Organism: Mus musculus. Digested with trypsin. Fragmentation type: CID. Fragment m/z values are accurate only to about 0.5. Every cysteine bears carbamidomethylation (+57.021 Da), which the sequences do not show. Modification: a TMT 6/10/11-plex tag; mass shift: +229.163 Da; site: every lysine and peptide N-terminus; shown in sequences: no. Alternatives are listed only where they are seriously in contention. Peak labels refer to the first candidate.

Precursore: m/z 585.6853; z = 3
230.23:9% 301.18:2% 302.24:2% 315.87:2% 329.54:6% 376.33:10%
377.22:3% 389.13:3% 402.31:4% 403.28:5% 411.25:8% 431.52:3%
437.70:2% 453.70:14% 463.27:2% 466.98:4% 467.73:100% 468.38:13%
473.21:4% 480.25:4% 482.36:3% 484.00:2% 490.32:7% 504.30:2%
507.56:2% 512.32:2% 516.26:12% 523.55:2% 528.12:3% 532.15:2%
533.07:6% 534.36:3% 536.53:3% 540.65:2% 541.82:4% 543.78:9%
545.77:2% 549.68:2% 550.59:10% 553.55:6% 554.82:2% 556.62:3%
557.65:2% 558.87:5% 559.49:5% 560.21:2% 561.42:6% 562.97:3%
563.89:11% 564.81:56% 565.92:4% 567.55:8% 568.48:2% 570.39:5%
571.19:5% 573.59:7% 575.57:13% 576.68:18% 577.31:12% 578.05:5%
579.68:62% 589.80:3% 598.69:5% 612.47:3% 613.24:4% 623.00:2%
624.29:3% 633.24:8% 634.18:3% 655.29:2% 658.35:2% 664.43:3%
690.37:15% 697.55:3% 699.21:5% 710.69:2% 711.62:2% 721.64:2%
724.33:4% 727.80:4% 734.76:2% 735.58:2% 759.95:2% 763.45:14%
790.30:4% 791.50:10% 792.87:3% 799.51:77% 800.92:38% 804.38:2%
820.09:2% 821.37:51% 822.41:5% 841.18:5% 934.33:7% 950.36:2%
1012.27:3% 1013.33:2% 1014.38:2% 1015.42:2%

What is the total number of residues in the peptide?
The peptide is 9 residues long.

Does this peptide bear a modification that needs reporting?
Nope.

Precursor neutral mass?
Take the m/z, subtract 1.00728, multiply what remains by 3, and you get 1754.034 Da.

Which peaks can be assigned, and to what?
y1 376.33; y2 490.32; y3 577.31; y4 724.33; y5 821.37; b2 658.35; b4^2 467.73; b5^2 516.26; b8^2 690.37; precursor-H2O^3 579.68; y1 iso1 377.22; y5 iso1 822.41

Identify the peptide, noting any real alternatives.
#1 AKFEPFSNK, probability 0.99

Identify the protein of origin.
Calreticulin (Calr, P14211), residues 79 to 87.